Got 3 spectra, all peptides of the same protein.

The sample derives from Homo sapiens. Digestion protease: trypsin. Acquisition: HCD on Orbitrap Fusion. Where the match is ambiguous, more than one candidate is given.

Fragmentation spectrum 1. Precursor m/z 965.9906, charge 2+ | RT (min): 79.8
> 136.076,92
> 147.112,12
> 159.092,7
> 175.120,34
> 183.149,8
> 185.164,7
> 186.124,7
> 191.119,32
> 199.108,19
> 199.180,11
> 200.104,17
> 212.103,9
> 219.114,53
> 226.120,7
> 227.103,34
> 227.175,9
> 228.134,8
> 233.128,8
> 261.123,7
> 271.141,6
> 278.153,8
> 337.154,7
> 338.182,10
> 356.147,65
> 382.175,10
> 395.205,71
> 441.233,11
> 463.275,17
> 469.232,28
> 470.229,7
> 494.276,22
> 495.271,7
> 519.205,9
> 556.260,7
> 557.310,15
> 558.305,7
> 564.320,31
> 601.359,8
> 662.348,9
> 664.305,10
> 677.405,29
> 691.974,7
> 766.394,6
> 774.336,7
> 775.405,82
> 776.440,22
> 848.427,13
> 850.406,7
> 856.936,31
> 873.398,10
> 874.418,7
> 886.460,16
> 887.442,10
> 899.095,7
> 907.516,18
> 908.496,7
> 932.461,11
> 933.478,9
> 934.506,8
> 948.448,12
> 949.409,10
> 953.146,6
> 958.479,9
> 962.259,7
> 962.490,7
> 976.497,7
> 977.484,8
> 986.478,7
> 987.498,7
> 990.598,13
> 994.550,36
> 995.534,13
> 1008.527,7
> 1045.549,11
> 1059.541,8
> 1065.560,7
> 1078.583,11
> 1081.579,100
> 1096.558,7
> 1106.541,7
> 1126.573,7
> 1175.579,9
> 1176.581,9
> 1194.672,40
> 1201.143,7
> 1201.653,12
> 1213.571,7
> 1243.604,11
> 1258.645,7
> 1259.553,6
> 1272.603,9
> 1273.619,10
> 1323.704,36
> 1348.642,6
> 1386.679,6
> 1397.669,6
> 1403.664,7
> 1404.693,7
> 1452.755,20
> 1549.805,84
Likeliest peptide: AFYPEEISSMVLTK[+57.0215]MK (confidence 0.90)
Peak assignments: 136.076 = immonium Y, 147.112 = y1, 191.119 = a2, 199.108 = int. PE-CO, 219.114 = b2, 227.103 = int. PE, 261.123 = y2-NH3, 278.153 = y2, 356.147 = int. PEE, 382.175 = b3, 463.275 = y3, 469.232 = int. PEEI, 556.260 = int. PEEIS, 564.320 = y4, 662.348 = y11 2+, 677.405 = y5, 766.394 = y13-H2O 2+, 775.405 = y13 2+, 848.427 = y14-NH3 2+, 850.406 = b7, 856.936 = y14 2+, 907.516 = y7, 994.550 = y8, 1081.579 = y9, 1194.672 = y10, 1323.704 = y11, 1452.755 = y12, 1549.805 = y13

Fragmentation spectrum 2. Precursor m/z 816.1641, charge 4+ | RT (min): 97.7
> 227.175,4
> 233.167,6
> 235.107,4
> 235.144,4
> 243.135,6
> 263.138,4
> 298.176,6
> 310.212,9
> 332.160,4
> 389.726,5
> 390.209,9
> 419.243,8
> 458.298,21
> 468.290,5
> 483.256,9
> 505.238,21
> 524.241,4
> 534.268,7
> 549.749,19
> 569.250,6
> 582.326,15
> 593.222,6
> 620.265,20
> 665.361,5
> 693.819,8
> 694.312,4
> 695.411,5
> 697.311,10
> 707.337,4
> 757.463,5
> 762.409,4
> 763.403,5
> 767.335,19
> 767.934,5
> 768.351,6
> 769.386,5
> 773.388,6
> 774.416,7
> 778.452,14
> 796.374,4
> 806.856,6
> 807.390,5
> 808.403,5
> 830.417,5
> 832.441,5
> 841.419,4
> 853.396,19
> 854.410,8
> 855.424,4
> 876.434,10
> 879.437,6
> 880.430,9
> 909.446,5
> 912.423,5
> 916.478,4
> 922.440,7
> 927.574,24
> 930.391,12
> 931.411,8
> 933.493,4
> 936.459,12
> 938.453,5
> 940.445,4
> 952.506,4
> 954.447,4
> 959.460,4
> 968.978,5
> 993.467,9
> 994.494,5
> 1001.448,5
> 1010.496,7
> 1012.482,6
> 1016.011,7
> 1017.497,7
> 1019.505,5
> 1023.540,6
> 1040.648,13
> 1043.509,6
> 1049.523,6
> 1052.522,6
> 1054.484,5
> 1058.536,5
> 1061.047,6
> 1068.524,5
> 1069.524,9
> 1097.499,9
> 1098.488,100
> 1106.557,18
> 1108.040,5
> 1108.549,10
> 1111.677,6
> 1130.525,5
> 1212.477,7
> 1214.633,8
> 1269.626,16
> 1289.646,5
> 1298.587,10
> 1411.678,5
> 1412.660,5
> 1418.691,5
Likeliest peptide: MKEIAEAYLGYPVTNAVITVPAYFN[+0.9840]DSQR (confidence 0.99)
Peak assignments: 298.176 = int. PVT, 332.160 = int. PAY, 390.209 = y3, 483.256 = int. PVTNA, 505.238 = y4, 549.749 = y9 2+, 582.326 = int. PVTNAV, 620.265 = y5, 767.335 = y6, 773.388 = b7, 876.434 = b16 2+, 930.391 = y7, 936.459 = b8, 1001.448 = y8, 1049.523 = b9, 1069.524 = y19-H2O 2+, 1098.488 = y9, 1106.557 = b10, 1269.626 = b11, 1298.587 = y11, 1411.678 = y12

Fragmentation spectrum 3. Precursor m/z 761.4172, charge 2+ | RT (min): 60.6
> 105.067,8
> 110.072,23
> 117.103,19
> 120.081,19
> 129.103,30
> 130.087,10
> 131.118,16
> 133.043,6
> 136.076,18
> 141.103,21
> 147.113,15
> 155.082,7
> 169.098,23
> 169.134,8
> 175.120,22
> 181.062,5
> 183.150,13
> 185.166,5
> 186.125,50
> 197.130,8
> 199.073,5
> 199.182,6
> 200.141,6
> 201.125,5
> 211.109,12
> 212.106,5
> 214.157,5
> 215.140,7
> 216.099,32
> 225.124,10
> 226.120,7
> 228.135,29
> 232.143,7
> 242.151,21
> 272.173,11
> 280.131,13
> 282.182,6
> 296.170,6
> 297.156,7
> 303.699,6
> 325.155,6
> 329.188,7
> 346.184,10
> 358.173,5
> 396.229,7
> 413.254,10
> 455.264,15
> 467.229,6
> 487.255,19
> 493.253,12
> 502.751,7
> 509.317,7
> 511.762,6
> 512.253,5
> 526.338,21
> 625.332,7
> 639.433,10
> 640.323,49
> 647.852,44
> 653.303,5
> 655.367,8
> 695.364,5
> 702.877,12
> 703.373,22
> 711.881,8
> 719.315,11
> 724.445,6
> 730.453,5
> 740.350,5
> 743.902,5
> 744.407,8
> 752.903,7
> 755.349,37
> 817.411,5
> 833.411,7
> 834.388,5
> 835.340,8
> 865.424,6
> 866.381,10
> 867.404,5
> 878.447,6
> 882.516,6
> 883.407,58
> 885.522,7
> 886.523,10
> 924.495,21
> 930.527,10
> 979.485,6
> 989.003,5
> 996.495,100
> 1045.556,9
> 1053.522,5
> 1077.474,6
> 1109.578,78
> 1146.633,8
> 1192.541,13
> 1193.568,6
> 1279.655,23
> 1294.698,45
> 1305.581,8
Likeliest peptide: VQK[+57.0215]LLQDFFNGR (confidence 0.90)
Peak assignments: 120.081 = immonium F, 175.120 = y1, 200.141 = a2, 211.109 = b2-NH3, 214.157 = int. LQ-CO, 228.135 = b2, 232.143 = y2, 242.151 = int. LQ, 346.184 = y3, 396.229 = b3-NH3, 413.254 = b3, 493.253 = y4, 526.338 = b4, 640.323 = y5, 647.852 = y10 2+, 702.877 = y11-H2O 2+, 703.373 = y11-NH3 2+, 711.881 = y11 2+, 752.903 = p-NH3 2+, 755.349 = y6, 866.381 = y7-NH3, 882.516 = b7, 883.407 = y7, 996.495 = y8, 1109.578 = y9, 1294.698 = y10

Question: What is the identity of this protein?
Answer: Heat shock 70 kDa protein 1A (HSPA1A, P0DMV8).

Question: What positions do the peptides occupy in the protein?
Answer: AFYPEEISSMVLTKMK (113-128), MKEIAEAYLGYPVTNAVITVPAYFNDSQR (127-155), VQKLLQDFFNGR (346-357).

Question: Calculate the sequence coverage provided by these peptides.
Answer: Covered: 55 of 641 residues = 9%.